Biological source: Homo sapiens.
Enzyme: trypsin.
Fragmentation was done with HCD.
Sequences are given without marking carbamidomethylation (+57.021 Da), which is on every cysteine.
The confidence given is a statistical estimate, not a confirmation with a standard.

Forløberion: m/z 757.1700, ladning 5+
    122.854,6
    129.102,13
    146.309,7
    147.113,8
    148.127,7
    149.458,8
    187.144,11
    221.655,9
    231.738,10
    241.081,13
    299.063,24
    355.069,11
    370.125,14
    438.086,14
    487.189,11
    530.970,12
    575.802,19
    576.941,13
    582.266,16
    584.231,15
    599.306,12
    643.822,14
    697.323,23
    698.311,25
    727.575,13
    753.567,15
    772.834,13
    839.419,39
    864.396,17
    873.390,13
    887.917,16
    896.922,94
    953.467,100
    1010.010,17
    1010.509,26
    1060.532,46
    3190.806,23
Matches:
1. QEESQISGKEEETSVTILDSSEEDKEKEEVAAVK isolated at M+1 [possible, 60%]
Interpreted peaks: y17++ = 953.467, y16++ = 896.922, y19++ = 1060.532, y15++ = 839.419, y18++ 13C = 1010.509, y18++ = 1010.010, y16-H2O++ = 887.917, b5-H2O = 584.231, prec-NH3^5 = 753.567, b3-NH3 = 370.125, b2-NH3 = 241.081, b16-NH3++ = 873.390, b14-H2O++ = 772.834, y1-H2O = 129.102, y1 = 147.113